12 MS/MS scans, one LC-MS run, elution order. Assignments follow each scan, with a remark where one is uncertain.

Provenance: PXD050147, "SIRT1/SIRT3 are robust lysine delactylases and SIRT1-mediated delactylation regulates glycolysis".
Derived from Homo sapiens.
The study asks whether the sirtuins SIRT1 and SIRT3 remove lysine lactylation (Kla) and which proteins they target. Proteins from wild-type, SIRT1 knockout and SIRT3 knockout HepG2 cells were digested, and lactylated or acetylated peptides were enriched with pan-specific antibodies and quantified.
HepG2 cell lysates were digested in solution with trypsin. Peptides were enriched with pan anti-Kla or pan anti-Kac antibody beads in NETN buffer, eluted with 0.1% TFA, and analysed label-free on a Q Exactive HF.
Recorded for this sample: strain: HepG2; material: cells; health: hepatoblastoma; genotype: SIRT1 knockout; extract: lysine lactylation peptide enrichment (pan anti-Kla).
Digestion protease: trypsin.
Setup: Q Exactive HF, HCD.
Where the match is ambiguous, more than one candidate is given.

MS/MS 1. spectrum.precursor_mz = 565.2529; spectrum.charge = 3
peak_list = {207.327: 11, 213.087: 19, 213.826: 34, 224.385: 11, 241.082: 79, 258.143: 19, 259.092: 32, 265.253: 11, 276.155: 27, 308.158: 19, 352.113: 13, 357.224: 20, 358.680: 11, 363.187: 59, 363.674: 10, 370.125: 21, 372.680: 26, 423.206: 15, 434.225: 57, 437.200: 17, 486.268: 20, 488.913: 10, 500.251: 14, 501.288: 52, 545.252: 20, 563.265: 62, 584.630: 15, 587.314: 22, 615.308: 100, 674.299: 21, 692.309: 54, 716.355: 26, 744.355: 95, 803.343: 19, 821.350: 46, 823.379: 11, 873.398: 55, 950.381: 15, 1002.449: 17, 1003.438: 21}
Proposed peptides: {"K(+72.02)REEEEEEEASEK": 0.90}
Explained intensity: 78%; Backbone bonds with an ion: 10 of 12; Observed mass: 1692.737 Da
What each peak is: 241.082 -> internal EE-18, 258.143 -> y2-18, 259.092 -> internal EE, 276.155 -> y2, 308.158 -> b4^2, 357.224 -> b2, 363.187 -> y3, 363.674 -> b5-18^2, 372.680 -> b5^2, 434.225 -> y4, 437.200 -> b6^2, 486.268 -> b3, 545.252 -> y5-18, 563.265 -> y5, 587.314 -> a4, 615.308 -> b4, 674.299 -> y6-18, 692.309 -> y6, 716.355 -> a5, 744.355 -> b5, 803.343 -> y7-18, 821.350 -> y7, 873.398 -> b6, 950.381 -> y8, 1002.449 -> b7

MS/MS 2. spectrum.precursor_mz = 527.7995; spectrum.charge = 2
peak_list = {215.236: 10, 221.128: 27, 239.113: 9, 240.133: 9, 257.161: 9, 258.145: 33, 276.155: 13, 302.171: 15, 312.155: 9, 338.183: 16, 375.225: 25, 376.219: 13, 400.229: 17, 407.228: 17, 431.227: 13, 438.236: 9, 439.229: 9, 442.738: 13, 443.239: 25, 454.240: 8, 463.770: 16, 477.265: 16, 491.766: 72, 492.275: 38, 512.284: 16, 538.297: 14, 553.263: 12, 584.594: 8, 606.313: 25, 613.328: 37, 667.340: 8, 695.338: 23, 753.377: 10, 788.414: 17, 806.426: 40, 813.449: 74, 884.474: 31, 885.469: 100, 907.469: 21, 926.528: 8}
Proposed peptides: {"AGIK(+72.02)THVEK": 0.90}
Explained intensity: 36%; Backbone bonds with an ion: 7 of 8; Observed mass: 1053.584 Da
What each peak is: 258.145 -> y2-18, 276.155 -> y2, 338.183 -> internal THV, 375.225 -> y3, 407.228 -> y6^2, 439.229 -> internal K(+72.02)TH, 463.770 -> y7^2, 492.275 -> y8^2, 512.284 -> y4, 538.297 -> internal K(+72.02)THV, 613.328 -> y5, 813.449 -> y6, 926.528 -> y7

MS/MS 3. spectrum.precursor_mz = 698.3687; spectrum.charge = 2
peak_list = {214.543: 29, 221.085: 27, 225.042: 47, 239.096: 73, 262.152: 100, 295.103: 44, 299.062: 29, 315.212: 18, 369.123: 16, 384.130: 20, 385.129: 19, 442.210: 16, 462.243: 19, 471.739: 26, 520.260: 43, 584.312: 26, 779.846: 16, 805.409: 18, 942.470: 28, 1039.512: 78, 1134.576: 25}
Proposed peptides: {"LDKPHK(+72.02)DLDSR": 0.85}
Explained intensity: 48%; Backbone bonds with an ion: 5 of 10; Observed mass: 1394.723 Da
What each peak is: 262.152 -> y2, 471.739 -> y7^2, 520.260 -> y8^2, 584.312 -> y9^2, 805.409 -> y6, 942.470 -> y7, 1039.512 -> y8, 1134.576 -> b9

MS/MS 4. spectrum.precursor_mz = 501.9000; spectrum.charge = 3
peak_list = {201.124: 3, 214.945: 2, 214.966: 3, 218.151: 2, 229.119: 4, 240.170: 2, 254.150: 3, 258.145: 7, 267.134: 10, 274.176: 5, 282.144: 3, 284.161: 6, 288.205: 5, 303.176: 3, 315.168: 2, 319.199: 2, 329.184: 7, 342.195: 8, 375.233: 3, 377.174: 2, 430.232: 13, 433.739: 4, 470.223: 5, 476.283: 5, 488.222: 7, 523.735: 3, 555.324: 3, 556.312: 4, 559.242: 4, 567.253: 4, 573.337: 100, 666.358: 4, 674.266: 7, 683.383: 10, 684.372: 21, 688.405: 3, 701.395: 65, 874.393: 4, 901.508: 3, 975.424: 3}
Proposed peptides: {"EGLASATK(+72.02)DC(+57.02)SHR": 0.40}
Observed mass: 1502.678 Da
What each peak is: 282.144 -> b3-18, 488.222 -> y7^2, 523.735 -> y8^2, 559.242 -> y4, 567.253 -> y9^2, 674.266 -> y5, 874.393 -> y6, 975.424 -> y7

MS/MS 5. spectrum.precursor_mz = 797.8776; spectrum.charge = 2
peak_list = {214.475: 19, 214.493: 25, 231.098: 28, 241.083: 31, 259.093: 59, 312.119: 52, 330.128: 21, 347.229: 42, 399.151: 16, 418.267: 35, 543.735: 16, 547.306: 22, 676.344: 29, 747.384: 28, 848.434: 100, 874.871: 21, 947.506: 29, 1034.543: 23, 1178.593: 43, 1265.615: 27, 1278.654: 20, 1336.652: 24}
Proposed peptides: {"EEASGSSVTAEEAK(+72.02)K": 0.70, "EEASGSSVTAEEAKK(+72.02)": 0.05}
Observed mass: 1593.741 Da
What each peak is (best match): 231.098 -> a2, 241.083 -> b2-18, 259.093 -> b2, 312.119 -> b3-18, 330.128 -> b3, 347.229 -> y2, 399.151 -> b4-18, 418.267 -> y3, 547.306 -> y4, 676.344 -> y5, 747.384 -> y6, 848.434 -> y7, 947.506 -> y8, 1034.543 -> y9, 1178.593 -> y11, 1265.615 -> y12, 1336.652 -> y13

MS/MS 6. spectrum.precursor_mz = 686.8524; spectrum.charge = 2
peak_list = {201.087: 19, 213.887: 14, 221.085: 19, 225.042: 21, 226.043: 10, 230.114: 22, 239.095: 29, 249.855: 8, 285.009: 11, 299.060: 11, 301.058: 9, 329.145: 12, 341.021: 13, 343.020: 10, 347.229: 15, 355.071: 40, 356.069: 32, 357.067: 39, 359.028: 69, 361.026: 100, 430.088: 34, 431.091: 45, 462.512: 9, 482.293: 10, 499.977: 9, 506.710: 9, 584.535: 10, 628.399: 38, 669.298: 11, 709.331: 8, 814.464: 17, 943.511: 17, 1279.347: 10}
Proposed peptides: {"AETQEGEPIAK(+72.02)K": 0.30, "AETQEGEPIAKK(+72.02)": 0.05}
Observed mass: 1371.690 Da
What each peak is (best match): 201.087 -> b2, 347.229 -> y2, 628.399 -> y5, 814.464 -> y7, 943.511 -> y8

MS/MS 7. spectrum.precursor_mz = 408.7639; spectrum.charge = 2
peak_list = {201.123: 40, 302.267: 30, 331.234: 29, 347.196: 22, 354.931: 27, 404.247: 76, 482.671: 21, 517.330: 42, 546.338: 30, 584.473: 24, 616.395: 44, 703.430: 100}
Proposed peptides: {"ISVIK(+72.02)GK": 0.80, "ISVIKGK(+72.02)": 0.10}
Observed mass: 815.513 Da
What each peak is (best match): 201.123 -> b2, 404.247 -> y3, 517.330 -> y4, 616.395 -> y5, 703.430 -> y6

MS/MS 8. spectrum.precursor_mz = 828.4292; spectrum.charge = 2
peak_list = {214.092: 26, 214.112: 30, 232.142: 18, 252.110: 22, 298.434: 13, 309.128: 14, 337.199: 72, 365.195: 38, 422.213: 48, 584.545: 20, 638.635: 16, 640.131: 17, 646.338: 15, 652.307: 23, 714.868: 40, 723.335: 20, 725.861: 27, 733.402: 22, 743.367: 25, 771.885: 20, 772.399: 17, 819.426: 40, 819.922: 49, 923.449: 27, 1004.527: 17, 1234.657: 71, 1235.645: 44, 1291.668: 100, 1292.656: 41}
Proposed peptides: {"IGGHGPTLK(+72.02)AYQEGR": 0.75}
Observed mass: 1654.844 Da
What each peak is: 232.142 -> y2, 252.110 -> internal GGH, 337.199 -> a4, 365.195 -> b4, 422.213 -> b5, 646.338 -> y11^2, 652.307 -> y5, 714.868 -> y12^2, 733.402 -> b8, 771.885 -> y14^2, 819.426 -> parent-18^2, 819.922 -> parent-17^2, 1234.657 -> y10, 1291.668 -> y11

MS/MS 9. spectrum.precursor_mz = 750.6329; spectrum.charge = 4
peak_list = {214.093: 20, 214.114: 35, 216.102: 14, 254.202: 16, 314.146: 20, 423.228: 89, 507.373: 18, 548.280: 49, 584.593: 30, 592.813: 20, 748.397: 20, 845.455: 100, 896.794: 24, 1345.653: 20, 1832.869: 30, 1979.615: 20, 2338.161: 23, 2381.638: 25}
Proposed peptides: {"AAGNPGSLAAPIDHKPC(+57.02)SAPLEPK(+72.02)SQASR": 0.40}
Observed mass: 2998.502 Da
What each peak is: 314.146 -> b4, 423.228 -> y7^2, 548.280 -> y5, 592.813 -> y10^2, 748.397 -> y6, 845.455 -> y7

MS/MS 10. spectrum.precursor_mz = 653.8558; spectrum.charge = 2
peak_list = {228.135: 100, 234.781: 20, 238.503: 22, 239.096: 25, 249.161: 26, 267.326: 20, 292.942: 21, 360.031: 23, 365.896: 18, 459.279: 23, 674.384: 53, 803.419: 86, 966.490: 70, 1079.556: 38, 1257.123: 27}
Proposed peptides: {"LNLYELK(+72.02)EGR": 0.40}
Observed mass: 1305.697 Da
What each peak is: 228.135 -> b2, 674.384 -> y5, 803.419 -> y6, 966.490 -> y7, 1079.556 -> y8

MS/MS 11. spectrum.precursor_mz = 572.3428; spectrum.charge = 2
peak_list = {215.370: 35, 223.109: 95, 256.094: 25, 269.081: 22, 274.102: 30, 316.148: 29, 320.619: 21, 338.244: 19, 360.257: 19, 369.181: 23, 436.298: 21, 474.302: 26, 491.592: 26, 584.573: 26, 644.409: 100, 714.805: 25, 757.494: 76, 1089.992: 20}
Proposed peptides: {"ADSLLAVVK(+72.02)R": 0.40}
Observed mass: 1142.671 Da
What each peak is: 256.094 -> b3-18, 274.102 -> b3, 316.148 -> internal DSL, 369.181 -> b4-18, 474.302 -> y3, 644.409 -> y5, 757.494 -> y6

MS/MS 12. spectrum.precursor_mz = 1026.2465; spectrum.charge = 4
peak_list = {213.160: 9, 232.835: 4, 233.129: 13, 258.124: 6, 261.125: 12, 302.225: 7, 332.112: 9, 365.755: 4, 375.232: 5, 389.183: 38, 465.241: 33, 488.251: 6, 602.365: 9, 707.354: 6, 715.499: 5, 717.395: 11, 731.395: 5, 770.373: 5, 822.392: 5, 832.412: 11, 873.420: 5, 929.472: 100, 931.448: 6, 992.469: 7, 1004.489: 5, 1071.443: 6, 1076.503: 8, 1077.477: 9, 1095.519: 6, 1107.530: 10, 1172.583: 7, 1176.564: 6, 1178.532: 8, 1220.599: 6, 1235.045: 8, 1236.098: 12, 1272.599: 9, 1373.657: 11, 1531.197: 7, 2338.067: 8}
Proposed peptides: {"LKPPVHYNGPSK(+72.02)AGYVDFENGQWATDDIPDDLNSIR picked at isotope +1": 0.20, "LK(+72.02)PPVHYNGPSKAGYVDFENGQWATDDIPDDLNSIR picked at isotope +1": 0.10}
Observed mass: 4100.957 Da (M+1 peak)
What each peak is (best match): 258.124 -> internal WA, 332.112 -> internal TDD, 375.232 -> y3, 465.241 -> y8^2, 602.365 -> y5, 717.395 -> y6, 731.395 -> b13^2, 832.412 -> y7, 929.472 -> y8, 1236.098 -> b22^2, 1272.599 -> y11, 1373.657 -> y12